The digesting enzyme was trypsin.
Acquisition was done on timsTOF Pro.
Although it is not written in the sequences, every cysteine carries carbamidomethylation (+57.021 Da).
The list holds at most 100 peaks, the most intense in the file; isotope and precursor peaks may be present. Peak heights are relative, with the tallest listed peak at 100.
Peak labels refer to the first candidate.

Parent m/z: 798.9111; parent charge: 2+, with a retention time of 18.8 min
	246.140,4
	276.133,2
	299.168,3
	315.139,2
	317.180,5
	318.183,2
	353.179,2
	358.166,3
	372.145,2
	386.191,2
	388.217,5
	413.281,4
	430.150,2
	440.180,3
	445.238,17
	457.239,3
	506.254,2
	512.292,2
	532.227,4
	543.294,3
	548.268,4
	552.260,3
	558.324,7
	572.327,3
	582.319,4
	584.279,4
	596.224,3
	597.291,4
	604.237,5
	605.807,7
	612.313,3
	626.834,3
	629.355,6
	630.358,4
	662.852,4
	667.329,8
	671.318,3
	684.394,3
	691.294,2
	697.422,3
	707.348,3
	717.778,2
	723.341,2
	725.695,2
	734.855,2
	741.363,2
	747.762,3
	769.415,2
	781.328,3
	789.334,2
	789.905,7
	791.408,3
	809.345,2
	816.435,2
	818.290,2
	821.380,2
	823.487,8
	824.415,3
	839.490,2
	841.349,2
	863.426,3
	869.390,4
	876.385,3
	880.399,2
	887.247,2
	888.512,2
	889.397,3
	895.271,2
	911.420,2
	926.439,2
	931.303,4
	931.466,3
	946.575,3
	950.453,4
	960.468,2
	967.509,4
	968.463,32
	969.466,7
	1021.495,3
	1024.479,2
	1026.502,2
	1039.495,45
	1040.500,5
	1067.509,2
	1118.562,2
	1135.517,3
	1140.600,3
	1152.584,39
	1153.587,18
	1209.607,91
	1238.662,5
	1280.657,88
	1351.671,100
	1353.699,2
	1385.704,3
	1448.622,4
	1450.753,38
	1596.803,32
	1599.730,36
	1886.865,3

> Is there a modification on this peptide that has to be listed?
No, none.

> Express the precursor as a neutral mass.
The neutral mass is 1595.808 Da, from (m/z − 1.00728) × 2.

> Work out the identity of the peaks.
ion	m/z
y2 +VQ	246.140
y3 +A	317.180
y4 +A	388.217
y5 +G	445.238
y6 +I	558.324
y7 +A	629.355
y12	1140.600
y14 +VN	1353.699
b4	457.239
b8	869.390
b9 +V	968.463
b10 +A	1039.495
b11 +I	1152.584
b12 +G	1209.607
b13 +A	1280.657
b14 +A	1351.671
b15 +V	1450.753
y3-H2O	299.168
y11-NH3	1026.502
b7-NH3	781.328
b9-H2O	950.453
b10-H2O	1021.495
b14-H2O^2	667.329
parent-H2O^2	789.905
y3+i	318.183
y7+i	630.358
b9+i	969.466
b10+i	1040.500
b11+i	1153.587

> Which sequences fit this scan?
KDVNPDEAVAIGAAVQ (99%)

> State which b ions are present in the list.
b4, b8, b9, b10, b11, b12, b13, b14 and b15.

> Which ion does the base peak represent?
The peak at m/z 1351.671 belongs to b14, i.e. the first 14 residues (KDVNPDEAVAIGAA), charge 1+.

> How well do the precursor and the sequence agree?
Using the theoretical m/z of 798.9150, one obtains an error of -4.9 ppm.

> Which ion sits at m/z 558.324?
The peak at m/z 558.324 comes from y6, that is, the last 6 residues (IGAAVQ), charge 1+.